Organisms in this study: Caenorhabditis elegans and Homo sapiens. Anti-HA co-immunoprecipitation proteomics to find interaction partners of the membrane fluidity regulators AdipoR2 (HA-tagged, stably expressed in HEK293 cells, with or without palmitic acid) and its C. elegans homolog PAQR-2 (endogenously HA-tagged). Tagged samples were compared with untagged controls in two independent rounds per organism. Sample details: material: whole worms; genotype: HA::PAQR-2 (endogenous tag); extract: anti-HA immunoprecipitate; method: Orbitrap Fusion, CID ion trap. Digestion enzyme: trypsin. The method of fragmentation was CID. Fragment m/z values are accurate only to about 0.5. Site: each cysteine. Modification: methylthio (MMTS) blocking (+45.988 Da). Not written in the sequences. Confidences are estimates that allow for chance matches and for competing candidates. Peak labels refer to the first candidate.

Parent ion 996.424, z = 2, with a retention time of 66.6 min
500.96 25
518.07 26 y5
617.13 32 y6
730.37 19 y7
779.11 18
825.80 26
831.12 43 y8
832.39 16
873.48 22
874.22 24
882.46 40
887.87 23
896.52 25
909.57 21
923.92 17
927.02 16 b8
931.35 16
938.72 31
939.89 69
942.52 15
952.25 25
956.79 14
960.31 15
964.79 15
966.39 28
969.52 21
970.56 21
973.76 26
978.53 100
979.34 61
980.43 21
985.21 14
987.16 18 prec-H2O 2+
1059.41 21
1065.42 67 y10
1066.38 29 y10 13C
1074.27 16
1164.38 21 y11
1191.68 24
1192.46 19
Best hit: TM[+15.9949]EGDCEVAYTIVQEGGK
Estimated probability: 90%
PTMs: oxidation on M2
Monoisotopic mass: 1990.8322 Da
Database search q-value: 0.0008
Source protein: Vitellogenin-4 (vit-4, P18947)
Residues: 177-194
Species: Caenorhabditis elegans
Precursor neutral mass: 1990.833 Da